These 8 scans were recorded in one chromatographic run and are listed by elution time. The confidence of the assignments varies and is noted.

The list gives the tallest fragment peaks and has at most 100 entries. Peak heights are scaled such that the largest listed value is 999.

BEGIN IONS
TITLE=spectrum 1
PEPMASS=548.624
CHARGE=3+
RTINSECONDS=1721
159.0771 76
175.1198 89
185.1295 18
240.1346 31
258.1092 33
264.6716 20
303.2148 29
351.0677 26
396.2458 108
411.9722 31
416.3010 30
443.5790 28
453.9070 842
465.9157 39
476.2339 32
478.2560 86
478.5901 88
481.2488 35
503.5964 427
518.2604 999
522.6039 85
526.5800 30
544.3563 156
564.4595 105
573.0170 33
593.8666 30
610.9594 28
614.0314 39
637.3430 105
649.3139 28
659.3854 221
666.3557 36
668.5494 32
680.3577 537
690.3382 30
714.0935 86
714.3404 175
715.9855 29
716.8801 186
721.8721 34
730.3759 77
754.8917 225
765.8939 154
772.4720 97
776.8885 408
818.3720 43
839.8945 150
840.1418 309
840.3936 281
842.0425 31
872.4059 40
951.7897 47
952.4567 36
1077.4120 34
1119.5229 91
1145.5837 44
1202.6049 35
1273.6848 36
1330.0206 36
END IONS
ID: IAE[+57.0215]KDEEIDQLKR, probable
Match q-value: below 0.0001
Fragment annotation: 175.1198 -> y1; 185.1295 -> b2; 303.2148 -> y2; 416.3010 -> y3; 544.3563 -> y4; 637.3430 -> y10²⁺; 659.3854 -> y5; 730.3759 -> y11²⁺; 765.8939 -> y12²⁺; 772.4720 -> y6; 872.4059 -> b7; 1145.5837 -> y9; 1273.6848 -> y10

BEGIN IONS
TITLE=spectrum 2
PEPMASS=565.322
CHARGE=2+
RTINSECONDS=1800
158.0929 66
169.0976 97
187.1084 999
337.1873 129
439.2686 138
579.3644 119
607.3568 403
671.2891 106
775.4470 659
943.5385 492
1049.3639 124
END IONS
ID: KPAAAPAPAPAPA, probable
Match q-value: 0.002
Source protein: Myosin light chain 1/3, skeletal muscle isoform (Myl1, P05977)
Fragment annotation: 169.0976 -> y2-H2O; 187.1084 -> y2; 337.1873 -> y4-H2O; 439.2686 -> b5; 579.3644 -> a7; 607.3568 -> b7; 775.4470 -> b9; 943.5385 -> b11

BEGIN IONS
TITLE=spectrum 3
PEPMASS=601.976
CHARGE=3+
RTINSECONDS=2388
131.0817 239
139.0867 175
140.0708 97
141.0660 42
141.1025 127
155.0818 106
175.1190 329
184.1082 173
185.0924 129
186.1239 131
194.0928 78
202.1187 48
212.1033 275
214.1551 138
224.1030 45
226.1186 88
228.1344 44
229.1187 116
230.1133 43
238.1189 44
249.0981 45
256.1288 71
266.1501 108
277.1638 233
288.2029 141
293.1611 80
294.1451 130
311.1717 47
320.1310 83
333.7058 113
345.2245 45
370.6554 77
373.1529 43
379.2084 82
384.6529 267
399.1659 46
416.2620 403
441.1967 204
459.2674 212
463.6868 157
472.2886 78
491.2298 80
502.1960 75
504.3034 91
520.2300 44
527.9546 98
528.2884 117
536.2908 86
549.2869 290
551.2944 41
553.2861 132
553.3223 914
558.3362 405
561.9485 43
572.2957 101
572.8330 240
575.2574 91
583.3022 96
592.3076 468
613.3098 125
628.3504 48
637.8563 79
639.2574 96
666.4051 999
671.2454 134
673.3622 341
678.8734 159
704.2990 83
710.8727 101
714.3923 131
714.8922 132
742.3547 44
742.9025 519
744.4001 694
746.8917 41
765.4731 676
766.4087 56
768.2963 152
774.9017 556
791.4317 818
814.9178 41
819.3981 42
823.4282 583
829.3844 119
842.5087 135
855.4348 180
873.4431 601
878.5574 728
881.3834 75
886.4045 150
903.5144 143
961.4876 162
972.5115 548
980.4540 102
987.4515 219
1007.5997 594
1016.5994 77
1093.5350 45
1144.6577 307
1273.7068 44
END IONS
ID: [+57.0215]-TPGAM[+15.9949]EHELVLHQLR, favoured
Fragment annotation: 131.0817 -> a1; 155.0818 -> int PG; 175.1190 -> y1; 226.1186 -> int PGA; 228.1344 -> a2; 238.1189 -> b2-H2O; 256.1288 -> b2; 277.1638 -> y4²⁺; 288.2029 -> y2; 333.7058 -> y5²⁺; 373.1529 -> int PGAM[+15.9949]; 379.2084 -> int LHQ; 399.1659 -> b7²⁺; 416.2620 -> y3; 463.6868 -> b8²⁺; 502.1960 -> int PGAM[+15.9949]E; 504.3034 -> y8²⁺; 520.2300 -> b9²⁺; 536.2908 -> y4-NH3; 549.2869 -> y14³⁺; 553.3223 -> y4; 572.8330 -> y9²⁺; 628.3504 -> y10-H2O²⁺; 639.2574 -> int PGAM[+15.9949]EH; 666.4051 -> y5; 678.8734 -> y11-CH4SO²⁺; 710.8727 -> y11²⁺; 742.9025 -> y13-CH4SO²⁺; 765.4731 -> y6; 774.9017 -> y13²⁺; 791.4317 -> y14-CH4SO²⁺; 814.9178 -> y14-NH3²⁺; 823.4282 -> y14²⁺; 878.5574 -> y7; 1007.5997 -> y8; 1144.6577 -> y9; 1273.7068 -> y10

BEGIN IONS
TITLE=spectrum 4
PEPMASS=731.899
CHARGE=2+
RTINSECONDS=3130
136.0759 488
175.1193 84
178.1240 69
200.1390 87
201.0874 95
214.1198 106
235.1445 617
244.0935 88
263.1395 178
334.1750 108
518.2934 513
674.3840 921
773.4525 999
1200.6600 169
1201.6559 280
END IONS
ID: VYAENIVGVGK[+27.9949]ASK, outside chance
Fragment annotation: 136.0759 -> imm(Y); 201.0874 -> int AE; 214.1198 -> int GK[+27.9949]; 235.1445 -> a2; 244.0935 -> int EN; 263.1395 -> b2; 334.1750 -> b3; 518.2934 -> y5; 674.3840 -> y7; 773.4525 -> y8; 1200.6600 -> y12

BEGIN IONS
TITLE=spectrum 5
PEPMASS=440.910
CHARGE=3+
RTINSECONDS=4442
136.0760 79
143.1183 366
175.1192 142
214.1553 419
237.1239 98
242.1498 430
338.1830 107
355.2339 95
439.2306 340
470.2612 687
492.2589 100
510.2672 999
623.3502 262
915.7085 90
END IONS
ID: [+57.0215]-LALDVEIATYR, favoured
Fragment annotation: 136.0760 -> imm(Y); 143.1183 -> a1; 175.1192 -> y1; 214.1553 -> a2; 242.1498 -> b2; 338.1830 -> y2; 355.2339 -> b3; 439.2306 -> y3; 470.2612 -> b4; 492.2589 -> y4-H2O; 510.2672 -> y4; 623.3502 -> y5

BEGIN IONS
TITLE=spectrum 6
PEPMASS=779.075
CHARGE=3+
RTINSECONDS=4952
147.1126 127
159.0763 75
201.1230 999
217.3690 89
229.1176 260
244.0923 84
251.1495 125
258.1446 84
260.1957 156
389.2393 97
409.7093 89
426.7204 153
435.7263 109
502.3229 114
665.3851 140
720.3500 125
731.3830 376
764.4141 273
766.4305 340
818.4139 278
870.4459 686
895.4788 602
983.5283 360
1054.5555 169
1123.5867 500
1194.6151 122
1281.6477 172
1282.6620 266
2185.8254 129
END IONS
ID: IHFGTTGK[+27.9949]LASADIETYLLEK, probable
Fragment annotation: 147.1126 -> y1; 159.0763 -> int GT; 201.1230 -> int DI-CO; 229.1176 -> int DI; 251.1495 -> b2; 258.1446 -> y2-H2O; 389.2393 -> y3; 426.7204 -> b8-H2O²⁺; 435.7263 -> b8²⁺; 502.3229 -> y4; 665.3851 -> y5; 766.4305 -> y6; 870.4459 -> b8; 895.4788 -> y7; 983.5283 -> b9; 1123.5867 -> y9; 1194.6151 -> y10; 1281.6477 -> y11; 1282.6620 -> y11 M+1

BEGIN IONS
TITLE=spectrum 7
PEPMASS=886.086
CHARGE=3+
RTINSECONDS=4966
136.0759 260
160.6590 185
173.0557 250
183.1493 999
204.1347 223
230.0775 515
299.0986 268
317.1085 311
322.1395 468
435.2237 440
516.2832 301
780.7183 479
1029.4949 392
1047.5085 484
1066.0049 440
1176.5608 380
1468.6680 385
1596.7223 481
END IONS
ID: DGGSPITGYLVEYQEEGDKDWIK[+57.0215], outside chance; alternatively DGGSPITGYLVEYQEEGDK[+57.0215]DWIK, outside chance; alternatively DGGSPITGYLVEYQEE[+57.0215]GDKDWIK, outside chance; alternatively DGGSPITGYLVEYQEEGDKD[+57.0215]WIK, outside chance
The fragments leave the site open.
Fragment annotation (top candidate): 136.0759 -> imm(Y); 173.0557 -> b2; 204.1347 -> y1; 230.0775 -> b3; 299.0986 -> b4-H2O; 317.1085 -> b4; 322.1395 -> int TGY; 435.2237 -> int ITGY; 1029.4949 -> y8-H2O; 1047.5085 -> y8; 1176.5608 -> y9; 1596.7223 -> y12

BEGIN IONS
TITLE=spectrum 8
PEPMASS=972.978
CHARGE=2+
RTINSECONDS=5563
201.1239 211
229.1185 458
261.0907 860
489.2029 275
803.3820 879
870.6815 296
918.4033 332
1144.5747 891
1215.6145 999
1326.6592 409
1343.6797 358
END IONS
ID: DLMELQALIDSH[+57.0215]FEAR, outside chance; alternatively DLMELQALIDSHFE[+57.0215]AR, outside chance
The fragments leave the site open.
Fragment annotation (top candidate): 201.1239 -> a2; 229.1185 -> b2; 261.0907 -> int ME; 489.2029 -> b4; 803.3820 -> y6; 918.4033 -> y7; 1144.5747 -> y9; 1215.6145 -> y10; 1326.6592 -> y11-NH3; 1343.6797 -> y11

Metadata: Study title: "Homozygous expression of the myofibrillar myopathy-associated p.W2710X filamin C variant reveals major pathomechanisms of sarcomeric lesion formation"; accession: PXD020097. Sample species: Mus musculus. The sample: material: soleus muscle fiber sarcoplasm, laser-microdissected; extract: tryptic digest. Proteins were subjected to digestion with trypsin. Recorded on Q Exactive.